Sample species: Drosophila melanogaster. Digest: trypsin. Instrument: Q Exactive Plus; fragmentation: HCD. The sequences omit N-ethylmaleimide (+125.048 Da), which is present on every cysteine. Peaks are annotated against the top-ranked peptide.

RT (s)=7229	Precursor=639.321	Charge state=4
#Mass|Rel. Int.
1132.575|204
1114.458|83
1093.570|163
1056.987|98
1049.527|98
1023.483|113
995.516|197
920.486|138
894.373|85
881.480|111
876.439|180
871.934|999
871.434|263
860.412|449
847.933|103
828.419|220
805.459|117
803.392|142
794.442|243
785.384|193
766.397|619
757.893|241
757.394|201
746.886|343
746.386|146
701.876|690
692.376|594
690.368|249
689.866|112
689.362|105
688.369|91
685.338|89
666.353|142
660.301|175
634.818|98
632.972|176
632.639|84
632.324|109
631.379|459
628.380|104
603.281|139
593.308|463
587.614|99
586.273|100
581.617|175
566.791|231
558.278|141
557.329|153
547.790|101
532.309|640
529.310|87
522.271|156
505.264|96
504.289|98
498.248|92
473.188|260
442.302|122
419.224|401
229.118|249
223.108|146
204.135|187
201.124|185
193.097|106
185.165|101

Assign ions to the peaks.
204.135 = y2 +GK, 419.224 = y4 +SQ, 532.309 = y5 +L, 631.379 = y6 +V, 794.442 = y7 +Y, 881.480 = y8 +S, 995.516 = y9 +N, 1132.575 = y10 +H, 566.791 = y10^2+, 666.353 = y12^2+ +AK, 701.876 = y13^2+ +A, 766.397 = y14^2+ +E, 847.933 = y15^2+ +Y, 876.439 = y16^2+ +G, 1056.987 = y19^2+ +DMD, 785.384 = y21^3+ +KI, 201.124 = b2 +SL, 442.302 = b4 +KI, 557.329 = b5 +D, 688.369 = b6 +M, 803.392 = b7 +D, 860.412 = b8 +G, 1023.483 = b9 +Y, 587.614 = b16^3+, 558.278 = y10-NH3^2+, 757.394 = y14-H2O^2+, 603.281 = b11-H2O^2+, 634.818 = precursor-H2O^4+, 757.893 = y14-H2O^2+ iso1

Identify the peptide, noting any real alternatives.
SLKIDMDGYEAAKHNSYVLSQGK [99%]
Another precursor seems to contribute: LDEDIVALM(+15.99)SR [z=2] - 229.118 = b2, 473.188 = b4, 522.271 = y4, 586.273 = b5, 593.308 = y5, 685.338 = b6, 692.376 = y6, 805.459 = y7, 920.486 = y8, 1049.527 = y9